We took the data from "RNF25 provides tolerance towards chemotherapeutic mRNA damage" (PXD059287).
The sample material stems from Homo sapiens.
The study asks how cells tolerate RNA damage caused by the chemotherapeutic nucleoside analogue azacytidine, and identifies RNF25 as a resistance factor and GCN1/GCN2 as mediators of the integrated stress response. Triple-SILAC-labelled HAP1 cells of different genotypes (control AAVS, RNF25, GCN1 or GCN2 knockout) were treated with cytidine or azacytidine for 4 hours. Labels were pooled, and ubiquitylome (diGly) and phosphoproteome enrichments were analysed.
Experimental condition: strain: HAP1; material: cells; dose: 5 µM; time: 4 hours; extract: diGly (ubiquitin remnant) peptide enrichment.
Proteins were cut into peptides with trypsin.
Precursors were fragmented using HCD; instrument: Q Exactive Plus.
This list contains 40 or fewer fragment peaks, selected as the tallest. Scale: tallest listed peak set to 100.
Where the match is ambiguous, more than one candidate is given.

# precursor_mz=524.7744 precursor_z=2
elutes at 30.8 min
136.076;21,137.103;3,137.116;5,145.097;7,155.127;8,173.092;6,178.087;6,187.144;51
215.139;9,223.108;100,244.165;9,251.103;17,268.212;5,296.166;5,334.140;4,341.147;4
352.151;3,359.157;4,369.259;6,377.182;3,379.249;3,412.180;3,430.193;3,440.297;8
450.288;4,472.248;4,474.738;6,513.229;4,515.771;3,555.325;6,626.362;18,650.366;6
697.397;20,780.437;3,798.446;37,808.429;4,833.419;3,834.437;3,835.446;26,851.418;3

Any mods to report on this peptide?
Yes, the peptide has a heavy SILAC label on K10.

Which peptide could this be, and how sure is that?
SYTAADATLK(+8.01) 99%

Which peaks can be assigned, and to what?
136.076  immonium Y
137.116  y1-H2O+
145.097  internal TA-CO
155.127  y1+
173.092  internal TA
187.144  internal TL-CO
215.139  internal TL
223.108  a2+
251.103  b2+
268.212  y2+
334.140  b3-H2O+
352.151  b3+
359.157  internal TAAD
369.259  y3+
440.297  y4+
472.248  y9-H2O++
515.771  precursor-H2O++
555.325  y5+
626.362  y6+
697.397  y7+
780.437  y8-H2O+
798.446  y8+